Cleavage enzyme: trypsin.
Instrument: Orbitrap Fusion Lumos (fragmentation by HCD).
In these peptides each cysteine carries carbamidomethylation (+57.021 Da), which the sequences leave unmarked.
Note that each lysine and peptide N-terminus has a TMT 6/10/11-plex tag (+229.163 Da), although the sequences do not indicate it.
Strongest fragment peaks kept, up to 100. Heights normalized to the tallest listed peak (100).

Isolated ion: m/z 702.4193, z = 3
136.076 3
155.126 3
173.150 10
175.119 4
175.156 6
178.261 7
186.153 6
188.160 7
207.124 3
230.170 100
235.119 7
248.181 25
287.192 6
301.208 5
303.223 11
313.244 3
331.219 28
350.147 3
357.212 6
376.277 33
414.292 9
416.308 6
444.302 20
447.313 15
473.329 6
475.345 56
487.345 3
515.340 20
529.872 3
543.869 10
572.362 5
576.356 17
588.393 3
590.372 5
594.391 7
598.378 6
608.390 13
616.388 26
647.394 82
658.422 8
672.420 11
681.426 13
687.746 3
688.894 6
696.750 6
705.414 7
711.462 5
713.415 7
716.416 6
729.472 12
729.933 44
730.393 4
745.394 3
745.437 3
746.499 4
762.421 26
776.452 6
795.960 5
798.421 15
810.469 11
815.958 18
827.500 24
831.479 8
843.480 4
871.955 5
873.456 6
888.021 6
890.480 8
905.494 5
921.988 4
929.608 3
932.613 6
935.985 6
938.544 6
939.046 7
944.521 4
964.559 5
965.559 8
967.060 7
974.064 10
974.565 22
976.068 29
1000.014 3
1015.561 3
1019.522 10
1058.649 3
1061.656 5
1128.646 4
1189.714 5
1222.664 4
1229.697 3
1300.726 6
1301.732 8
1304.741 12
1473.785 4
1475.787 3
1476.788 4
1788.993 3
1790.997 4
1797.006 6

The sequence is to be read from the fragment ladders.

Precursor neutral mass is 2104.236 Da (m/z 702.4193, charge state 3+).

y ions in order from the C-terminus, measured from water plus a proton (19.018):
y1 376.277: +357.259 = K(+229.16)
y2 475.345: +99.068 = V
y3 590.372: +115.027 = D
y4 647.394: +57.022 = G
y5 762.421: +115.027 = a mass that would fit D
y6 890.480: +128.059 = Q
y7 1019.522: +129.042 = E
Going from the last y ion to the whole peptide (MH+): 1085.72 = a gap, not read here

b ions in order from the N-terminus, measured from a proton (1.007):
b1 331.219: +330.212 = T with the terminal +229.16
b2 444.302: +113.083 = L/I
b3 515.340: +71.038 = A
b4 616.388: +101.048 = T
b5 729.472: +113.084 = L/I

The complement of y 1019.522 lies 357.26 from b 729.472: K(+229.16)

Result: TLATLKEQ<gap 115.027>GDVK, incomplete where a mass is shown. Each L may be isoleucine.

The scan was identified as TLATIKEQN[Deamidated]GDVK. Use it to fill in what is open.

115.027: N[Deamidated], 115.027 by calculation
The peptide's calculated mass is 2104.235 Da.

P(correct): 0.99
What each peak is: y(1) (376.277), y(2) (475.345), y(3) (590.372), y(4) (647.394), y(5) (762.421), y(6) (890.480), y(7) (1019.522), y(8)²⁺ (688.894), y(9)²⁺ (745.437), y(10)²⁺ (795.960), y(11)²⁺ (831.479), y(12)²⁺ (888.021), b(1) (331.219), b(2) (444.302), b(3) (515.340), b(4) (616.388), b(5) (729.472), b(6)²⁺ (543.869), b(7)²⁺ (608.390), b(8)²⁺ (672.420), b(9)²⁺ (729.933), b(11)²⁺ (815.958), y(3)-H2O (572.362), y(5)-NH3 (745.394), y(6)-NH3 (873.456), b(4)-H2O (598.378), b(5)-H2O (711.462), a(1) (303.223), a(2) (416.308), a(3) (487.345), a(4) (588.393), precursor-NH3³⁺ (696.750), KEQN[Deamidated] internal (730.393), tag ion (230.170)